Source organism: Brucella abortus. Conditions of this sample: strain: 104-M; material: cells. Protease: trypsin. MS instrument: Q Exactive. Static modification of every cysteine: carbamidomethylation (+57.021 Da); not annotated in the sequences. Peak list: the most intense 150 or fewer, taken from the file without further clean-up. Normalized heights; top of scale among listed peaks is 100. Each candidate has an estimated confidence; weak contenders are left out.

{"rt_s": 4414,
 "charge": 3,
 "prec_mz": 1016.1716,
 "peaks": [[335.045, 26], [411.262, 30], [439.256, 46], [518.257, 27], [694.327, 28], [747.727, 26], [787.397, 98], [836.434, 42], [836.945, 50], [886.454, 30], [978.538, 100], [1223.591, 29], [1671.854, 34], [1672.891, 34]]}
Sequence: (pyro)-QTIIYNAMGWDVPQMSHIPLIHGADGAK
Probability correct: 0.60
Alternative assignments: anything else [0.40]
Observed mass: 3045.493 Da
Peak assignments:
518.257  y6
978.538  y10
1671.854  y16
836.434  y16^2
439.256  b4
787.397  b7
411.262  a4